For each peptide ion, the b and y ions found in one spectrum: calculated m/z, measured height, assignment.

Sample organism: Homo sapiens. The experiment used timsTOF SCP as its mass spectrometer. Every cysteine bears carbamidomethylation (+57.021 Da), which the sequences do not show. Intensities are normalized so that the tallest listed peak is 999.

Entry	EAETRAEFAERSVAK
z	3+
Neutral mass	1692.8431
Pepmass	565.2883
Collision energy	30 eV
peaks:
454.253 (999) "y(8)++"
380.719 (880) "y(7)++"
774.376 (837) "b(14)++"
658.315 (631) "b(6)"
934.427 (618) "b(8)"
554.293 (612) "y(10)++"
760.431 (549) "y(7)"
689.323 (531) "b(12)++"
747.389 (518) "y(13)++"
394.183 (406) "b(7)++"
782.908 (381) "y(14)++"
787.358 (368) "b(7)"
689.394 (331) "y(6)"
682.868 (319) "y(12)++"

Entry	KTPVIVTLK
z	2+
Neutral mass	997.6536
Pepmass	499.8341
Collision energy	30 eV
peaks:
361.245 (999) "y(3)"
769.518 (853) "y(7)"
672.465 (498) "y(6)"
230.150 (441) "b(2)"
870.566 (441) "y(8)"
739.471 (355) "b(7)"
573.397 (254) "y(5)"
852.555 (247) "b(8)"
460.313 (191) "y(4)"
260.197 (82) "y(2)"
638.424 (75) "b(6)"

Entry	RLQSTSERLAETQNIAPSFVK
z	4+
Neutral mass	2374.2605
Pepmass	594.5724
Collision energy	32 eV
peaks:
577.334 (999) "y(5)"
750.892 (773) "b(13)++"
807.913 (624) "b(14)++"
673.363 (607) "b(6)"
502.282 (591) "y(9)++"
586.331 (430) "b(5)"
485.283 (381) "b(4)"
761.456 (331) "y(7)"
648.372 (298) "y(6)"